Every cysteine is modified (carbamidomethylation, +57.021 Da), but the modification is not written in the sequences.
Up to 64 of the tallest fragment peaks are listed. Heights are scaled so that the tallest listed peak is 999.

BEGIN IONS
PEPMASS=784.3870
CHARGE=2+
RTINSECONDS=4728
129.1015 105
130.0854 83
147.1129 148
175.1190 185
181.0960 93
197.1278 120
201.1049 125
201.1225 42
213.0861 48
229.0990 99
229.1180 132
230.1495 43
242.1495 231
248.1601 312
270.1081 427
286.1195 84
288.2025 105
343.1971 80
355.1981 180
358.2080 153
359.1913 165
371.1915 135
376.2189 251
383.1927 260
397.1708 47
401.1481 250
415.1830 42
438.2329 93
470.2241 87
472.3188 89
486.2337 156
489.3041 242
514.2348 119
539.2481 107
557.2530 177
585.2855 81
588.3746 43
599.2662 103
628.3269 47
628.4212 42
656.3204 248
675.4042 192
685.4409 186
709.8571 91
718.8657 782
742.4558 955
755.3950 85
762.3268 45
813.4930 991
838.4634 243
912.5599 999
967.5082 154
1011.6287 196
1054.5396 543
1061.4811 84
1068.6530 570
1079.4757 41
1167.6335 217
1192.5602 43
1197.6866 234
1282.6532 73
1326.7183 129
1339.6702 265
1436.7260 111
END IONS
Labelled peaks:
y1 +K	147.1129
y2 +T	248.1601
y3 +Q	376.2189
y4 +I	489.3041
y5 +V	588.3746
y6 +S	675.4042
y7 +Y	838.4634
y8 +E	967.5082
y9 +S	1054.5396
y10 +L	1167.6335
y11 +D	1282.6532
y12 +G	1339.6702
y13 +P	1436.7260
y13 2+	718.8657
b2 +MP	229.0990
b3 +G	286.1195
b4 +D	401.1481
b5 +L	514.2348
b10	1079.4757
b11 +I	1192.5602
y1-H2O	129.1015
y1-NH3	130.0854
y2-H2O	230.1495
y3-H2O	358.2080
y3-NH3	359.1913
y13-H2O 2+	709.8571
a2	201.1049
internal-PGD	270.1081
internal-IQT	343.1971
internal-PGDL	383.1927
internal-PGDLS	470.2241
internal-PGDLSE	599.2662
Proposed sequence: MPGDLSEYSVIQTK (0.99)
Theoretical neutral mass: 1566.7600 Da; Explained intensity: 46%; Bond coverage: 13 of 13; Source protein: UTP--glucose-1-phosphate uridylyltransferase (galF, P0AAB7); Position in protein: 167-180; Neutral mass: 1566.759 Da; Order not fixed by the main ion series: none

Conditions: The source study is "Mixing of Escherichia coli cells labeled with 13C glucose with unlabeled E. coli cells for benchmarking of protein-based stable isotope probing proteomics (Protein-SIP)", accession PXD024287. The sample was prepared from Escherichia coli. Sample details: strain: K-12; material: cell pellet; medium: M9 minimal medium with glucose. Digestion: trypsin. Spectra were acquired by HCD fragmentation; the instrument was Q Exactive Plus.